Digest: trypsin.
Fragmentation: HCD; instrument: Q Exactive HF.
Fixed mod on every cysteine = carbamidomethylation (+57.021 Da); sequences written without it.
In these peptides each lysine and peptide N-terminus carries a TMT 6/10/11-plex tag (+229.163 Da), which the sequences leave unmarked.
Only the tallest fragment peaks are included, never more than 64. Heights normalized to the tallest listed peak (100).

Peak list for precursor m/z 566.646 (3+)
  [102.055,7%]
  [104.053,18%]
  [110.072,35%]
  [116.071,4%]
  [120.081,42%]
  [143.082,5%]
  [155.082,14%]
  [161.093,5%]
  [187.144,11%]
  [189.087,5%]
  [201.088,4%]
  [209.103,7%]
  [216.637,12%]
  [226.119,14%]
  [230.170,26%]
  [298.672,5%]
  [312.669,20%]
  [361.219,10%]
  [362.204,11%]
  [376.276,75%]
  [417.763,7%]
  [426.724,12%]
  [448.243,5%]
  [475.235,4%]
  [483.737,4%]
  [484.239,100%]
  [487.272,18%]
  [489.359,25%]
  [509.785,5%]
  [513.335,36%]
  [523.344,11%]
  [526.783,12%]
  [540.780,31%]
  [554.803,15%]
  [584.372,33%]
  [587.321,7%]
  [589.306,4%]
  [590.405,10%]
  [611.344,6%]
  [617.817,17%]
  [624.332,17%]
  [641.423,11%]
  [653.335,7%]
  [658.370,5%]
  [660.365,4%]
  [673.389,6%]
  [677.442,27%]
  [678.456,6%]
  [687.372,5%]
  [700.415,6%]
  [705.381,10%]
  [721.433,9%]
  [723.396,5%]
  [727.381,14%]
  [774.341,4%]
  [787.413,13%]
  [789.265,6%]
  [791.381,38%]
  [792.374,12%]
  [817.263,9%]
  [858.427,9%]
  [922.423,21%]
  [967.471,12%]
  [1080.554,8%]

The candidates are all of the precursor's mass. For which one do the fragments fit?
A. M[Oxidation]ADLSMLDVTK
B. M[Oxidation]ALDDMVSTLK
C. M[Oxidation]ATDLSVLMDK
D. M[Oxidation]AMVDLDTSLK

M[Oxidation]ALDDMVSTLK, choice B. The counts of b and y ions that match are 2 for A, 7 for B, 2 for C and 4 for D.

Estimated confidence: near certain
Peaks accounted for: M immonium = 104.053; whole tag = 230.170; y1 = 376.276; b2 = 448.243; y2 = 489.359; y3 = 590.405; y4 = 677.442; b5-CH4SO = 727.381; b5 = 791.381; b6-CH4SO = 858.427; b6 = 922.423